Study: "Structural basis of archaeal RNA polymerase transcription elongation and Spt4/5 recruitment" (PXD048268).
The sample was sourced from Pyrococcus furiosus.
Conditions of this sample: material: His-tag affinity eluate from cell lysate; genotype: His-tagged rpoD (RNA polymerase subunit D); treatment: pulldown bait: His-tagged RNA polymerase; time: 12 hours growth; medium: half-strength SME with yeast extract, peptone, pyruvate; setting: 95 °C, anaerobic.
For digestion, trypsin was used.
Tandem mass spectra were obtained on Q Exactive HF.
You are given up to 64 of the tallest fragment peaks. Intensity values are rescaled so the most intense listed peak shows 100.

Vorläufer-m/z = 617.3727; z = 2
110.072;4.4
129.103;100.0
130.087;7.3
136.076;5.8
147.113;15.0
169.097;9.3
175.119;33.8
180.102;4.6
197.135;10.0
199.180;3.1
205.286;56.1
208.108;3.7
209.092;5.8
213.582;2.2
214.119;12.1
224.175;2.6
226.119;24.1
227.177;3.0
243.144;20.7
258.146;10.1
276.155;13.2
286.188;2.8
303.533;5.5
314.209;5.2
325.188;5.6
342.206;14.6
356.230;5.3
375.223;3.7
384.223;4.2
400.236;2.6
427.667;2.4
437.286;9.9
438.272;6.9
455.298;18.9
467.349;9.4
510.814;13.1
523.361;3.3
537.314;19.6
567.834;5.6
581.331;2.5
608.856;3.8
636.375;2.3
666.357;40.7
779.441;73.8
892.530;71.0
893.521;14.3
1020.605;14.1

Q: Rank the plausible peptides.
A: VNKLIEAYKR
Confidence: confident, 99%
Alternatives: none in contention

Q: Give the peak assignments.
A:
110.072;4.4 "unknown"
129.103;100.0 "unknown"
130.087;7.3 "unknown"
136.076;5.8 "imm Y"
147.113;15.0 "unknown"
169.097;9.3 "unknown"
175.119;33.8 "y1"
180.102;4.6 "unknown"
197.135;10.0 "unknown"
199.180;3.1 "int. LI-CO"
205.286;56.1 "unknown"
208.108;3.7 "unknown"
209.092;5.8 "unknown"
213.582;2.2 "unknown"
214.119;12.1 "b2"
224.175;2.6 "unknown"
226.119;24.1 "unknown"
227.177;3.0 "int. LI"
243.144;20.7 "int. NK"
258.146;10.1 "unknown"
276.155;13.2 "unknown"
286.188;2.8 "y2-NH3"
303.533;5.5 "unknown"
314.209;5.2 "unknown"
325.188;5.6 "b3-NH3"
342.206;14.6 "unknown"
356.230;5.3 "int. NKL"
375.223;3.7 "unknown"
384.223;4.2 "unknown"
400.236;2.6 "unknown"
427.667;2.4 "unknown"
437.286;9.9 "b4-H2O"
438.272;6.9 "b4-NH3"
455.298;18.9 "b4"
467.349;9.4 "unknown"
510.814;13.1 "y8^2+"
523.361;3.3 "unknown"
537.314;19.6 "y4"
567.834;5.6 "y9^2+"
581.331;2.5 "unknown"
608.856;3.8 "p-NH3^2+"
636.375;2.3 "unknown"
666.357;40.7 "y5"
779.441;73.8 "y6"
892.530;71.0 "y7"
893.521;14.3 "unknown"
1020.605;14.1 "unknown"

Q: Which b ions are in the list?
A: b2 and b4.

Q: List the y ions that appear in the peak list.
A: y1, y4, y5, y6, y7, y8 and y9.

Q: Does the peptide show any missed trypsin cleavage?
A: 2, after K3 and K9.